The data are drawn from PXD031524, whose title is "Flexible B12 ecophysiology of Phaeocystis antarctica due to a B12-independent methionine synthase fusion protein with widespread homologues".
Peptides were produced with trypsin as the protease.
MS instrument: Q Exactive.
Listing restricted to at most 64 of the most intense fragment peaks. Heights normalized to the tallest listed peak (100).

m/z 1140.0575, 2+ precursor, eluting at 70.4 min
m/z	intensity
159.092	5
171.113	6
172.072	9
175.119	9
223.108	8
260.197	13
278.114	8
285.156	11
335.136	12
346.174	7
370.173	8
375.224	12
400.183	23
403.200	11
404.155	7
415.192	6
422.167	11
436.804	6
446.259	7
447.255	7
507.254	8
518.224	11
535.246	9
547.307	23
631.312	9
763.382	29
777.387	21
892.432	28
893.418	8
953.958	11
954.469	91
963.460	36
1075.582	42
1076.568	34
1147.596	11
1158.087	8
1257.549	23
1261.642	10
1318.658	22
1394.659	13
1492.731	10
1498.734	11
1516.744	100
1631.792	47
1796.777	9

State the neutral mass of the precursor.
By the relation M = (m/z − 1.00728) × 2, M is 2278.100 Da.

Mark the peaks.
260.197 -> y2, 375.224 -> y3, 446.259 -> y4, 547.307 -> y5, 763.382 -> y7, 892.432 -> y8, 963.460 -> y9, 1076.568 -> y10, 1147.596 -> y11, 1261.642 -> y12, 631.312 -> y12++, 1318.658 -> y13, 1631.792 -> y16, 535.246 -> b5, 1516.744 -> b15, 346.174 -> b3-H2O, 518.224 -> b5-NH3, 1498.734 -> b15-H2O, 507.254 -> a5, 171.113 -> internal-GI, 172.072 -> internal-NG, 278.114 -> internal-YN, 285.156 -> internal-NGI, 335.136 -> internal-YNG, 370.173 -> internal-PTGN, 400.183 -> internal-NGID, 422.167 -> internal-SYNG

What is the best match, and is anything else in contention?
1. LSYNGIDPTGNALAESETADLK [almost certain, 99%]